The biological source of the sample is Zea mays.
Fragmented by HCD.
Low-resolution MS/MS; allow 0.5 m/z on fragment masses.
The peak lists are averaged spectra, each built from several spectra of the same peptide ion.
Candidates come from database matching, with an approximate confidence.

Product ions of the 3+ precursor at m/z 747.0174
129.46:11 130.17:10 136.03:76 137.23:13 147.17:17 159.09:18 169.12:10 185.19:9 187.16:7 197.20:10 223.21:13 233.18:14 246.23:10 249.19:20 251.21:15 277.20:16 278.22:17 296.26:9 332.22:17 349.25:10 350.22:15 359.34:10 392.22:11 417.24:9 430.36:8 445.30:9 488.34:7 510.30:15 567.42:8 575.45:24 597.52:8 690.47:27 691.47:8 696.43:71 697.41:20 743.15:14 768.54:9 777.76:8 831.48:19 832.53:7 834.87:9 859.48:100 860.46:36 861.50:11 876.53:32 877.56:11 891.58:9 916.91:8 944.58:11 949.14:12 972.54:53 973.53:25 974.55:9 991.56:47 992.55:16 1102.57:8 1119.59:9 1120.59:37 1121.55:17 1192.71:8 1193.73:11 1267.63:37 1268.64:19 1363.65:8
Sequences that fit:
  HIVC[+57.0215]GEYIFEDWDSELVK, 0.99
Chemical formula: C102H147N23O32S | Calculated mass: 2238.0303 Da | Backbone bonds with an ion: 16 of 17 | Order taken from the database: H1-I2
Assigned peaks: 130.17 (y1-17), 136.03 (imm. Y), 147.17 (y1), 159.09 (imm. W), 223.21 (a2), 233.18 (b2-18), 246.23 (y2), 251.21 (b2), 332.22 (b3-18), 350.22 (b3), 359.34 (y3), 430.36 (b7^2), 488.34 (y4), 510.30 (b4), 567.42 (b5), 575.45 (y5), 690.47 (y6), 691.47 (y6 M+1), 696.43 (b6), 697.41 (b6 M+1), 831.48 (a7), 859.48 (b7), 860.46 (b7 M+1), 876.53 (y7), 877.56 (y7 M+1), 944.58 (a8), 972.54 (b8), 991.56 (y8), 992.55 (y8 M+1), 1102.57 (y9-18), 1119.59 (b9), 1120.59 (y9), 1121.55 (y9 M+1), 1267.63 (y10), 1268.64 (y10 M+1), 1363.65 (b11)